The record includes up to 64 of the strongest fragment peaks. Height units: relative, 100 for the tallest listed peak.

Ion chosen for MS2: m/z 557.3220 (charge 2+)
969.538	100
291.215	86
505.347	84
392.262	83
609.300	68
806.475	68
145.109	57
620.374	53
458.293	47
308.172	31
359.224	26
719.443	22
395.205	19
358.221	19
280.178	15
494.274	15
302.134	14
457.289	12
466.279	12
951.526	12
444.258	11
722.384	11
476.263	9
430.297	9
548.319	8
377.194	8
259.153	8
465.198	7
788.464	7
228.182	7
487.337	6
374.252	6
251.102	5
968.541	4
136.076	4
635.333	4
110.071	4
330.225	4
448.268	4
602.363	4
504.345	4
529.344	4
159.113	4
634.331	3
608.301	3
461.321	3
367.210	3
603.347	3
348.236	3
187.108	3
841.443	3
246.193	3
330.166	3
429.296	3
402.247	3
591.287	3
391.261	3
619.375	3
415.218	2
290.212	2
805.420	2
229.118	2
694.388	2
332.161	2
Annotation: 291.215 y1, 505.347 y3, 392.262 y2, 609.300 b4, 806.475 y6, 145.109 tag ion, 620.374 y4, 308.172 b1, 719.443 y5, 395.205 b2, 280.178 a1, 494.274 b3, 302.134 internal-SVD, 466.279 a3, 722.384 b5, 476.263 b3-H2O, 548.319 precursor-H2O++, 377.194 b2-H2O, 788.464 y6-H2O, 487.337 y3-H2O, 374.252 y2-H2O, 136.076 imm(Y), 602.363 y4-H2O, 159.113 internal-SV-CO, 367.210 a2, 603.347 y4-NH3, 187.108 internal-SV, 330.166 internal-DLT, 591.287 b4-H2O, 415.218 internal-SVDL, 805.420 b6-H2O, 229.118 internal-DL, 694.388 a5
Putative IDs:
- (itraq4)-YSVDLTK(itraq4), 99%
Chemical formula: C45[13C]6H84N10[15N]2O15
Calculated monoisotopic mass: 1112.6321 Da
Precursor mass error: -2.4 ppm
Intensity explained: 69%
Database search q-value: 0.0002
Observed mass: 1112.629 Da
Order not shown by the fragments: none

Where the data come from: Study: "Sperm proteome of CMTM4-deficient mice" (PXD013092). Organism: Mus musculus. The sample: material: sperm; itraq mix: Cmtm4 knockout and wild type. Peptides were generated by digestion with trypsin. The mass spectrometer used for acquisition was Q Exactive.